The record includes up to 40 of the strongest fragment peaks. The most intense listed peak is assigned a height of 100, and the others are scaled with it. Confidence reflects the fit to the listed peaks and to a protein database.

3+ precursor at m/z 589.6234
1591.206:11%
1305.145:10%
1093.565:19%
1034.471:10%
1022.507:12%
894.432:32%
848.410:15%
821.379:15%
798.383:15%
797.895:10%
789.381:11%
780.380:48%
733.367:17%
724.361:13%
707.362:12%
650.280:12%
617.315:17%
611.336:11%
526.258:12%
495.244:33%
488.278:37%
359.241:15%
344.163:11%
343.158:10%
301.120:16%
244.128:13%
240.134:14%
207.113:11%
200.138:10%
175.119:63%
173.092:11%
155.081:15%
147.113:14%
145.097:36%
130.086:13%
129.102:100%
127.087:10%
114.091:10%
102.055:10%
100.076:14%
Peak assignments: [(175.119, "y1"), (359.241, "y3"), (488.278, "y4"), (617.315, "y5"), (780.380, "y6"), (894.432, "y7"), (1022.507, "y8"), (1093.565, "y9"), (611.336, "y10++"), (733.367, "y12++"), (797.895, "y13++"), (848.410, "y14++"), (173.092, "b2"), (724.361, "y12-H2O++"), (789.381, "y13-NH3++"), (155.081, "b2-H2O"), (145.097, "a2"), (200.138, "int KA"), (244.128, "int DK"), (102.055, "imm(E)")]
Proposed peptide: ATEEDKAKNYEEALR
How sure: 99%
Competing matches: none found
Molecular formula: C74H119N21O29; Monoisotopic mass: 1765.8483 Da; Intensity explained: 54%; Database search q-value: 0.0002; Measured neutral mass: 1765.848 Da; Residues the ladder does not order: E4-D5, A13-L14

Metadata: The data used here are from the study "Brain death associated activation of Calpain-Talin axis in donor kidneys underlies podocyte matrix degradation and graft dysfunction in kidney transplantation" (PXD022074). Sample source (organism): Homo sapiens. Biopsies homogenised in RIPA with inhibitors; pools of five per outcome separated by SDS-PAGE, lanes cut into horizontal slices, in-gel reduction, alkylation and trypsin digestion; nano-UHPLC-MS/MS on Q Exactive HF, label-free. Sample conditions: run type: fraction series; material: kidney cortex biopsy, pooled; fraction: gel slice 13. The peptides come from proteins digested with trypsin. The mass spectrometer was Q Exactive HF.